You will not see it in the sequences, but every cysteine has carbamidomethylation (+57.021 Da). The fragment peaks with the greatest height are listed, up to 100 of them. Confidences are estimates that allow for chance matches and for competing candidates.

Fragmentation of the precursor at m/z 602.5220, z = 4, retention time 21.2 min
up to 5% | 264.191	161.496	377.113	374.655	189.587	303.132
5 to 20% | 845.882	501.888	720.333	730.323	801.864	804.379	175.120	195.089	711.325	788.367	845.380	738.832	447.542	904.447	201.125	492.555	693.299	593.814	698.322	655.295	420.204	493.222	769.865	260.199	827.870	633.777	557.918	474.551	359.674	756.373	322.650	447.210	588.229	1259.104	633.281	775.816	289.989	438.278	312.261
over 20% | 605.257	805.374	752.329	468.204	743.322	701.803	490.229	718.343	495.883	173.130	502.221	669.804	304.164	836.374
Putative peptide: HGPQHSM[Oxidation]RPENDTVSLN[Deamidated]GEER, moderate, 65%; or HGPQHSMRP[Oxidation]ENDTVSLN[Deamidated]GEER, very low, 30%; or HGPQH[Oxidation]SMRPENDTVSLN[Deamidated]GEER, very low, 5%
Too few site-determining ions to place the modification firmly.
Protein match: La-related protein 1-like (LOC113508673, A0A7E5X2W4)
Observed mass: 2406.059 Da
Peak annotations, assuming the first:
m/z 173.130: TV-28 internal
m/z 175.120: y1
m/z 195.089: b2
m/z 201.125: TV internal
m/z 303.132: y5^2
m/z 304.164: y2
m/z 322.650: b6^2
m/z 359.674: y6^2
m/z 420.204: b4
m/z 468.204: b12^3
m/z 490.229: y4
m/z 501.888: b13^3
m/z 502.221: b13^3 13C
m/z 588.229: y5-17
m/z 605.257: y5
m/z 701.803: b12^2
m/z 718.343: y6
m/z 743.322: b13-18^2
m/z 752.329: b13^2
m/z 801.864: b14^2
m/z 805.374: y7
m/z 836.374: b15-18^2
m/z 845.380: b15^2
m/z 904.447: y8

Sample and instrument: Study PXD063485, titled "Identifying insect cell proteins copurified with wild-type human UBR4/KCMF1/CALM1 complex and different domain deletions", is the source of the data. The sample was obtained from Trichoplusia ni. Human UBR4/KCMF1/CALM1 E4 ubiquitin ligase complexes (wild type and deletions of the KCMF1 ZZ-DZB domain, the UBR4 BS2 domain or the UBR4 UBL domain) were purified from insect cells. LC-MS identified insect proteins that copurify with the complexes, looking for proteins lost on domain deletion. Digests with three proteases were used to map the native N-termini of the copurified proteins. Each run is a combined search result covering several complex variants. The sample: strain: High Five cells; material: purified recombinant human UBR4/KCMF1/CALM1 complex with copurified insect proteins; extract: HisTrap affinity and size-exclusion purification. enzyme=trypsin. Instrument used: Orbitrap Exploris 480. Fragmentation used: HCD.